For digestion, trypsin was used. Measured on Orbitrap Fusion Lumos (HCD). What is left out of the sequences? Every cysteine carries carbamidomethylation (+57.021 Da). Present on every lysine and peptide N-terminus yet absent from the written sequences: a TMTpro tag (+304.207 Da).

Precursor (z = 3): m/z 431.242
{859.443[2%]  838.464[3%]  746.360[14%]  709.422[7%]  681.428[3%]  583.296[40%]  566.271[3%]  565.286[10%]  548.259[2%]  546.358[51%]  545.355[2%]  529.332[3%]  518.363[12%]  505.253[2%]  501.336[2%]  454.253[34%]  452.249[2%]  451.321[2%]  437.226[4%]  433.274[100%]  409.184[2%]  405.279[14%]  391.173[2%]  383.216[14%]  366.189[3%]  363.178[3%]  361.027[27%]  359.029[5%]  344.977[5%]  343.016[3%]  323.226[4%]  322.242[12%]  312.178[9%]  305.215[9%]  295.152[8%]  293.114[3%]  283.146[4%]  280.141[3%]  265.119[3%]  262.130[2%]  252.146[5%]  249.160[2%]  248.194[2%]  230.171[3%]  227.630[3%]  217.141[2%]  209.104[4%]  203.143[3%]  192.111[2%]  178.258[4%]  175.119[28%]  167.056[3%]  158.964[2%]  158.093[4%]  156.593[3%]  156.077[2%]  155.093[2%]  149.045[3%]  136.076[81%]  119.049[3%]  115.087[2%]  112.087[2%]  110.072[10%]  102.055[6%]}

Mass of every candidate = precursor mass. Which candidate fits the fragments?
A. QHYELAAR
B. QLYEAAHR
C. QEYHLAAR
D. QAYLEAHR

Answer: B
Matched b and y fragment ions: 3 for A, 14 for B, 3 for C and 7 for D.

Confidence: 0.99
Ion assignments:
immonium E	102.06
immonium H	110.07
immonium R-NH3	112.09
immonium Y	136.08
y2++	156.59
y1-NH3	158.09
y1	175.12
y3++	192.11
AH internal	209.10
y4++	227.63
YE-CO internal	265.12
AAH internal	280.14
y5-H2O++	283.15
YE internal	293.11
y2-NH3	295.15
tag ion	305.22
y2	312.18
y3-NH3	366.19
y3	383.22
a1	405.28
EAAH internal	409.18
b1	433.27
y4-NH3	437.23
y4	454.25
a2	518.36
b2-NH3	529.33
b2	546.36
y5-H2O	565.29
y5-NH3	566.27
y5	583.30
a3	681.43
b3	709.42
y6	746.36
b4	838.46
y7	859.44